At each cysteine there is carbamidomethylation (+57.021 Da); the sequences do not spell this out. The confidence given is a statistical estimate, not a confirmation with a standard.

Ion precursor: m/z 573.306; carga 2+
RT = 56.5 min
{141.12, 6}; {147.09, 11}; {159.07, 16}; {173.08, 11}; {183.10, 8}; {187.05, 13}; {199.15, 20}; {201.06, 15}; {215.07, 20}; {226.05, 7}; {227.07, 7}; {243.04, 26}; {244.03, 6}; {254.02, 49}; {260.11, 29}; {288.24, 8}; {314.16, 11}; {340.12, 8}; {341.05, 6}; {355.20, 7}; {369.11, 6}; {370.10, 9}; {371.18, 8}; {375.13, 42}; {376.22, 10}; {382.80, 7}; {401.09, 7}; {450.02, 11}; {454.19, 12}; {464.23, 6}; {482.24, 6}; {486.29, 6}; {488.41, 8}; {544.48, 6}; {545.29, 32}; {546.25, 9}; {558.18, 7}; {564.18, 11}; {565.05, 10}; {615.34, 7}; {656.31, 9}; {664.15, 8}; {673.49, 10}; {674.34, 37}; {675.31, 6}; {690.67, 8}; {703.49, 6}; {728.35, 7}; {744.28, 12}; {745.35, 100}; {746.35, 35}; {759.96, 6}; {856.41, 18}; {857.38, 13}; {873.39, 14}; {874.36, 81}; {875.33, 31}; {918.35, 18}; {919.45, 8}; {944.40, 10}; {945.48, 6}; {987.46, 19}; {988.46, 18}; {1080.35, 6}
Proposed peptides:
1. GTIEAEGIN(+0.98)IK 98%
PTMs: deamidation on N9
Chemical formula: C49H84N12O19
Calculated monoisotopic mass: 1144.5976 Da
Share of listed intensity explained: 61%
Bonds covered: 9 of 10
Protein: Copper amine oxidase domain protein (HMPREF0389_01225, D6GSY8)
Position in protein: 473-483
Observed mass: 1144.597 Da
Identified fragments: y(1) = 147.09, y(2) = 260.11, y(3) = 375.13, y(4) = 488.41, y(5) = 545.29, y(6) = 674.34, y(7) = 745.35, y(8) = 874.36, y(9) = 987.46, b(2) = 159.07, b(4) = 401.09, y(2)-NH3 = 243.04, y(6)-H2O = 656.31, y(7)-NH3 = 728.35, y(8)-H2O = 856.41, b(2)-H2O = 141.12, b(3)-H2O = 254.02, b(5)-H2O = 454.19, p-H2O++ = 564.18, y(3) iso1 = 376.22, y(5) iso1 = 546.25, y(6) iso1 = 675.31, y(7) iso1 = 746.35, y(8) iso1 = 875.33

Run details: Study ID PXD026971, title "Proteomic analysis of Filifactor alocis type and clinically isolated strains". The sample derives from Filifactor alocis. Recorded for this sample: material: cells; medium: fastidious anaerobe agar; time: 3 days; extract: tryptic digest (PreOmics iST). Digestion of the proteins employed trypsin. MS/MS on Orbitrap Fusion, fragmentation by HCD. Fragments were measured at unit resolution, so match them within 0.5 m/z.